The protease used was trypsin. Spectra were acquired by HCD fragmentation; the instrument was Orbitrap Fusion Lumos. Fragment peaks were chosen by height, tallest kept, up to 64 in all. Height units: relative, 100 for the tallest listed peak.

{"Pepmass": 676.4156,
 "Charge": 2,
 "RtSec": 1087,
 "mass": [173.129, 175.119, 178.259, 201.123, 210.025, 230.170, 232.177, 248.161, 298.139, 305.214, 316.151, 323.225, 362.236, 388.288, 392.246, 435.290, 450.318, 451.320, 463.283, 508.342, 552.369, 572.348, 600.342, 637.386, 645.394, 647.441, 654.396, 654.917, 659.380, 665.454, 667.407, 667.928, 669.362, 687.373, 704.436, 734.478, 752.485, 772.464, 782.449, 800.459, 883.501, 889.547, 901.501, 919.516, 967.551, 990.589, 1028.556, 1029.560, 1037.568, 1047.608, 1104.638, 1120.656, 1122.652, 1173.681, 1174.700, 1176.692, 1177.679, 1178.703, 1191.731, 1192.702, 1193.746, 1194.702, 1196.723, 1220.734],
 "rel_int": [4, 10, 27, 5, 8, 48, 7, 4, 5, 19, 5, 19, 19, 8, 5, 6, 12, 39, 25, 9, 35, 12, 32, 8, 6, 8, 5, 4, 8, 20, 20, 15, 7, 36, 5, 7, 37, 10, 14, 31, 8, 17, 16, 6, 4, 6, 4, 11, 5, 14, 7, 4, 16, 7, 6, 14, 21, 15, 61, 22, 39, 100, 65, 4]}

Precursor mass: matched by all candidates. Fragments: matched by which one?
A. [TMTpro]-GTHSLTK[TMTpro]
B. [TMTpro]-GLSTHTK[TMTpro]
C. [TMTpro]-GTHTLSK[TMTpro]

A, [TMTpro]-GTHSLTK[TMTpro]. Matched b and y ions stand at 12 for A, 6 for B and 8 for C.

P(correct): 0.99
Peak labels: 305.214 = intact tag; 362.236 = b(1); 435.290 = a(2); 451.320 = y(1); 463.283 = b(2); 552.369 = y(2); 572.348 = a(3); 600.342 = b(3); 647.441 = y(3)-H2O; 659.380 = a(4); 665.454 = y(3); 667.407 = precursor-H2O²⁺; 669.362 = b(4)-H2O; 687.373 = b(4); 734.478 = y(4)-H2O; 752.485 = y(4); 772.464 = a(5); 782.449 = b(5)-H2O; 800.459 = b(5); 883.501 = b(6)-H2O; 889.547 = y(5); 901.501 = b(6); 990.589 = y(6)